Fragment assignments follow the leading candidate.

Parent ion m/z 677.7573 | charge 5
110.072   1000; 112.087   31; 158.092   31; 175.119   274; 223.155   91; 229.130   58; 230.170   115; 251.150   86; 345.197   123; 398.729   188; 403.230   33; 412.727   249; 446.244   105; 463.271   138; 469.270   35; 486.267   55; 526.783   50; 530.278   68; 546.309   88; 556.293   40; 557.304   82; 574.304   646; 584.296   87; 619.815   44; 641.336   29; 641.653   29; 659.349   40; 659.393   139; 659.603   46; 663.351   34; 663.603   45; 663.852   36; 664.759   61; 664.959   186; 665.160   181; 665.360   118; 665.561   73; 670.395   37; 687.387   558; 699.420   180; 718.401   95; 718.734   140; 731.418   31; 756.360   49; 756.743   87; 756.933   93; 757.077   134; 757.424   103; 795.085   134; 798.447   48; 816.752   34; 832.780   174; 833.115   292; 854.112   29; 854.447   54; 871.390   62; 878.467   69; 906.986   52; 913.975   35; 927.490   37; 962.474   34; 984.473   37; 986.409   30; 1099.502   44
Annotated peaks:
* 110.072 = H immonium
* 112.087 = R-NH3 immonium
* 158.092 = y1-NH3
* 175.119 = y1
* 223.155 = LH-CO internal
* 230.170 = tag ion
* 251.150 = LH internal
* 345.197 = b1
* 403.230 = y3
* 412.727 = b5++
* 446.244 = b2
* 469.270 = b6++
* 486.267 = y4-CH4SO
* 526.783 = b7++
* 546.309 = a3
* 556.293 = b3-H2O
* 557.304 = y5-CH4SO
* 574.304 = b3
* 584.296 = b8++
* 619.815 = b9++
* 659.393 = a4
* 664.959 = p-CH4SO^5
* 665.160 = p-CH4SO^5 iso1
* 665.360 = p-CH4SO^5 iso2
* 665.561 = p-CH4SO^5 iso3
* 687.387 = b4
* 699.420 = y10-CH4SO++
* 731.418 = y10++
* 798.447 = y7-CH4SO
* 816.752 = y19+++
* 854.447 = y20+++
* 927.490 = y8-CH4SO
* 962.474 = b15++
Peptide matches:
* (+229.16)-DTQLHLDDALRGQ(+0.98)DDLK(+229.16)EQLAM(+15.99)VER | tentative
* (+229.16)-DTQLHLDDALRGQDDLK(+229.16)EQLAM(+15.99)VER picked at isotope +1 | tentative
Measured neutral mass: 3383.750 Da

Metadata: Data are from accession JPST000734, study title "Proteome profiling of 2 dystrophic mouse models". The sample was prepared from Mus musculus. Recorded for this sample: strain: C57BL/6 background; material: tibialis anterior muscle; health: mixed: healthy and Duchenne muscular dystrophy models; time: 16 weeks of age; multiplexed genotypes: wild type, mdx, mdx52 (3 mice each); fraction: IEF fraction 32. Cleavage enzyme: trypsin. The mass spectrometer used was Q Exactive, with HCD as the fragmentation method.